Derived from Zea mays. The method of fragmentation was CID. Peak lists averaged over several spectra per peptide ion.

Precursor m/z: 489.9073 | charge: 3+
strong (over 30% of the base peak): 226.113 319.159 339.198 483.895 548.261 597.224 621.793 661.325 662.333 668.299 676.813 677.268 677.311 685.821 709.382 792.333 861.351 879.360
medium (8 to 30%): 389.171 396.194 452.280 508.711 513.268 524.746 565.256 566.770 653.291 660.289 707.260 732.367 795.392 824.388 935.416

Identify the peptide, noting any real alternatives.
PQLLHSDEQTN[Deamidated]GK, 98%

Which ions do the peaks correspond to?
b2 226.113
y3 319.159
b3 339.198
b7 2+ 396.194
b4 452.280
parent-H2O 3+ 483.895
y9 2+ 508.711
b9 2+ 524.746
y5 548.261
y10 2+ 565.256
b10-NH3 2+ 566.770
y11 2+ 621.793
y6-NH3 660.289
y12-H2O 2+ 676.813
y6 677.311
y12 2+ 685.821
y7 792.333
y8-H2O 861.351
y8 879.360

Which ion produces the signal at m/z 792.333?
m/z 792.333 corresponds to y7, i.e. the last 7 residues (DEQTNGK), charge 1+.